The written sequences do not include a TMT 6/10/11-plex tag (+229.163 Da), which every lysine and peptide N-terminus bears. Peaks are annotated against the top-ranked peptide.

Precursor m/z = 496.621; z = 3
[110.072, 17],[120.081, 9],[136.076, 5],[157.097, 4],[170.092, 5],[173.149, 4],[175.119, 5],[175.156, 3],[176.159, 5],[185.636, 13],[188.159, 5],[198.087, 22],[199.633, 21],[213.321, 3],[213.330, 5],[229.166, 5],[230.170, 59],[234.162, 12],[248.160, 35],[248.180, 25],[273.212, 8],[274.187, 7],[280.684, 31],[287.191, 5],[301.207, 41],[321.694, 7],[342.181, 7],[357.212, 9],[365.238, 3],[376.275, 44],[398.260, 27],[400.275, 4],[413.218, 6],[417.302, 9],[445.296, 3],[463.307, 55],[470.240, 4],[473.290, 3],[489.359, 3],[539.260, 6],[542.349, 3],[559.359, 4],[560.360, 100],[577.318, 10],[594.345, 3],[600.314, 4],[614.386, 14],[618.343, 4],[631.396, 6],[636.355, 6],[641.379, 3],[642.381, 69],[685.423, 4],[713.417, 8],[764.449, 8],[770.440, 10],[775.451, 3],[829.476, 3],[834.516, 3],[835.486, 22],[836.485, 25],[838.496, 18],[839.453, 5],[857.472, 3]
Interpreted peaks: 376.275: y1 +K; 463.307: y2 +S; 560.360: y3 +P; 280.684: y3^2; 631.396: y4 +A; 775.451: y6 +GS; 301.207: b1 +A; 398.260: b2 +P; 642.381: b4 +PF; 713.417: b5 +A; 770.440: b6 +G; 857.472: b7 +S; 445.296: y2-H2O; 542.349: y3-H2O; 839.453: b7-H2O; 273.212: a1; 614.386: a4; 685.423: a5; 829.476: a7; 342.181: int PPF; 413.218: int PPFA; 470.240: int PPFAG; 120.081: F immonium; 230.170: cleaved tag
Candidate peptides:
* APPFAGSAPSK, confident, 99%
Modifications: only the fixed ones; Cleavages seen: 9 of 10

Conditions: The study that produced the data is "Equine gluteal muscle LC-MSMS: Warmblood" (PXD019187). The biological material was derived from Equus caballus. Sample details: strain: Warmblood; material: gluteus medius muscle; mixed groups: myofibrillar myopathy and control horses in one TMT10 set; extract: RIPA buffer protein extract, tryptic peptides. Digestion: trypsin. Which instrument? Q Exactive HF.